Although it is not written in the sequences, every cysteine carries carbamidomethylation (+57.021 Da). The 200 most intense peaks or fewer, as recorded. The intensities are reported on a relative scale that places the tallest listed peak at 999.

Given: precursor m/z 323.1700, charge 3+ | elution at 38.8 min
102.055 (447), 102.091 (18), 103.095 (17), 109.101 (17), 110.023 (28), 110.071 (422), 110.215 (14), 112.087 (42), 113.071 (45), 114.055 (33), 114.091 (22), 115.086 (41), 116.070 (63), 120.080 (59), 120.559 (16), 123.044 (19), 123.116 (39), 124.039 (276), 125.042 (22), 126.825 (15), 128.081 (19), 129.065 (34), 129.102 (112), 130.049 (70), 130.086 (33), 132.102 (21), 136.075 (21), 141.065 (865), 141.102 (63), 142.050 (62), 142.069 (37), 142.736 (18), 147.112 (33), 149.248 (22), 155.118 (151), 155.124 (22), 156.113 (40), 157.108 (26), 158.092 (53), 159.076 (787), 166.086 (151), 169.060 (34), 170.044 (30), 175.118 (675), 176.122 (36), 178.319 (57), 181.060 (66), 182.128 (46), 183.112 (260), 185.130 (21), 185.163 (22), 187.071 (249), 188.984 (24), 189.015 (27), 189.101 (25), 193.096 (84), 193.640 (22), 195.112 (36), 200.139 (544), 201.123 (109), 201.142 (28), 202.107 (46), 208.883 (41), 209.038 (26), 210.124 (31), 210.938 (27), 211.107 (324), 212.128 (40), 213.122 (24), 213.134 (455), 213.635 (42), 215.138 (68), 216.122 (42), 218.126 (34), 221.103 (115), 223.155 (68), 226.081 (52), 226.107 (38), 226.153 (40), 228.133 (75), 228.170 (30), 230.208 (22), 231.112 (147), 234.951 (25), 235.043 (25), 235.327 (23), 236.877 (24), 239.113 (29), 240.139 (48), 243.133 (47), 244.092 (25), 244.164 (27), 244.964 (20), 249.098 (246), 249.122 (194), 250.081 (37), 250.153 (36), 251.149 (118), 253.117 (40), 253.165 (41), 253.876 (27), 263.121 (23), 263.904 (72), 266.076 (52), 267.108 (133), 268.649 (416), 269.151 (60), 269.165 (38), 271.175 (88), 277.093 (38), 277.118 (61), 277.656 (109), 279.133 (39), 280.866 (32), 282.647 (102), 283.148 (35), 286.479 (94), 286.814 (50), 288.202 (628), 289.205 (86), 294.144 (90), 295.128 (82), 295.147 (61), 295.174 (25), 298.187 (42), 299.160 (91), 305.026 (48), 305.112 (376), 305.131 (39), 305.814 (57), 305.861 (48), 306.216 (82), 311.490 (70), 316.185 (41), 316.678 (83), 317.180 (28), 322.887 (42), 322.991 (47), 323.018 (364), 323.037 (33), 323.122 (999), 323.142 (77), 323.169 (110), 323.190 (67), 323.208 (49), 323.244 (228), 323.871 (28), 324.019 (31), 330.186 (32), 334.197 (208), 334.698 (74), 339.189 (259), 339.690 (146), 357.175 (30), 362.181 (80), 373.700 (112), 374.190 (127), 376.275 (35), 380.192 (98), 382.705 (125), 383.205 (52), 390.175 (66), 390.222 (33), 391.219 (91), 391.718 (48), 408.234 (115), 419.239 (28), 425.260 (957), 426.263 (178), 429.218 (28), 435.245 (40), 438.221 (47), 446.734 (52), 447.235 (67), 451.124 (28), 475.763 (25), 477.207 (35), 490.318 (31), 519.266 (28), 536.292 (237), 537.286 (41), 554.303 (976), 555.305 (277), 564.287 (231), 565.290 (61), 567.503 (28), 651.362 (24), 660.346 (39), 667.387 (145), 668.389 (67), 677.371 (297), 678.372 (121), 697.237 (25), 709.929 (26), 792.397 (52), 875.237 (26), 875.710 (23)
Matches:
#1 GENLEHLR: 0.99
Elemental formula: C40H66N14O14 | Error: -0.1 ppm | Intensity explained: 48% | Backbone bonds with an ion: 6 of 7 | Neutral mass: 966.488 Da
Explained peaks:
ion	m/z
y1	175.118
y2	288.202
y3	425.260
y3²⁺	213.134
y4	554.303
y4²⁺	277.656
y5	667.387
y5²⁺	334.197
y6²⁺	391.219
b2	187.071
y1-H2O	157.108
y1-NH3	158.092
y2-NH3	271.175
y3-NH3	408.234
y4-H2O	536.292
y4-H2O²⁺	268.649
y6-NH3²⁺	382.705
y7-H2O²⁺	446.734
b2-H2O	169.060
a2	159.076
p³⁺	323.169
int NL-CO	200.139
int LE-CO	215.138
int HL-CO	223.155
int EN-H2O	226.081
int NL	228.133
int EH-CO	239.113
int LE	243.133
int EN	244.092
int EH-H2O	249.098
int HL	251.149
int EH	267.108
int ENL	357.175
int LEH-H2O	362.181
int LEH	380.192
immonium E	102.055
immonium H	110.071
immonium R-NH3	112.087
y1+i	176.122
int NL-CO+i	201.142
y3²⁺+i	213.635
y4-H2O²⁺+i	269.151
y2+i	289.205
y5²⁺+i	334.698
y6-NH3²⁺+i	383.205
y6²⁺+i	391.718
y3+i	426.263
y4+i	555.305
y5+i	668.389

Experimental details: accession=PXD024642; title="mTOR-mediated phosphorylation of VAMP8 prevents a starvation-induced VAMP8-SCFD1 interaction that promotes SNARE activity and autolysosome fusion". Organism(s): Homo sapiens. Digestion enzyme: trypsin. Peptides were fragmented with HCD and the spectra were recorded on LTQ Orbitrap.